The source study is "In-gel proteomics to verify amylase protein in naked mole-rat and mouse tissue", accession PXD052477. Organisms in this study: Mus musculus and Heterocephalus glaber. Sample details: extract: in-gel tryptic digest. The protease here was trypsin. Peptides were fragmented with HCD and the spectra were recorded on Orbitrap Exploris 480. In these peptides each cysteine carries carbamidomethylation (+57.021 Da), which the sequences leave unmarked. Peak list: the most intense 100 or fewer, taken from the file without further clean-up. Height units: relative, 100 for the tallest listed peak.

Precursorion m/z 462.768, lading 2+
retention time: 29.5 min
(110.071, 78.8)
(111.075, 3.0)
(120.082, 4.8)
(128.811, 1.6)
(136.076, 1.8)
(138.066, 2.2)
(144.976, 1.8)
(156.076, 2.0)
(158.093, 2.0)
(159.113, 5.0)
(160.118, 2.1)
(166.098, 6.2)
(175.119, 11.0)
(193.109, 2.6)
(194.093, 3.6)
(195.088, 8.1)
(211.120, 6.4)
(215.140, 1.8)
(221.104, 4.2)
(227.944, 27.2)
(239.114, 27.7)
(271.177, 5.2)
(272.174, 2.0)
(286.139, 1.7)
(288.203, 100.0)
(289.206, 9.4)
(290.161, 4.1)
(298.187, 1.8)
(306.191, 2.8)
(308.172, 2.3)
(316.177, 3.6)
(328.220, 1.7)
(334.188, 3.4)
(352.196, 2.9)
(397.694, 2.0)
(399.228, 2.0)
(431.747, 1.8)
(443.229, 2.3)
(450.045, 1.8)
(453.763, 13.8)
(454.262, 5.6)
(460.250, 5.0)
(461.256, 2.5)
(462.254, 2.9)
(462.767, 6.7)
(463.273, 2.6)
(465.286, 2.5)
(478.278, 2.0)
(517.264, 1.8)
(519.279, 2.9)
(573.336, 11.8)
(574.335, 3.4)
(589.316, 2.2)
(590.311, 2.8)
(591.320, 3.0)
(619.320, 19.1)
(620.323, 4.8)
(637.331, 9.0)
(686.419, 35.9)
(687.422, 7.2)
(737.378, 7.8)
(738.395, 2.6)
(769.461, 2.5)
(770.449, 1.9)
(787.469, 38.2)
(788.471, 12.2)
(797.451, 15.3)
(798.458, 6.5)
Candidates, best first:
  HTLIGDIR (99%)
Mods: none | Monoisotopic mass: 923.5189 Da | Bonds covered: 6 of 7 | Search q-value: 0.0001 | Neutral mass: 923.521 Da | Order not shown by the fragments: G5-D6
Identified fragments: immonium H = 110.071, immonium H 13C = 111.075, y1-17 = 158.093, y1 = 175.119, a2 = 211.120, int. TL = 215.140, b2-18 = 221.104, b2 = 239.114, y2-17 = 271.177, int. IGD = 286.139, y2 = 288.203, y2 13C = 289.206, b3-18 = 334.188, b3 = 352.196, y4-17 = 443.229, p-18^2 = 453.763, p-18^2 13C = 454.262, y4 = 460.250, y4 13C = 461.256, p^2 = 462.767, p^2 13C = 463.273, b4 = 465.286, y5 = 573.336, y5 13C = 574.335, b6-18 = 619.320, b6-18 13C = 620.323, b6 = 637.331, y6 = 686.419, y6 13C = 687.422, y7-18 = 769.461, y7-17 = 770.449, y7 = 787.469, y7 13C = 788.471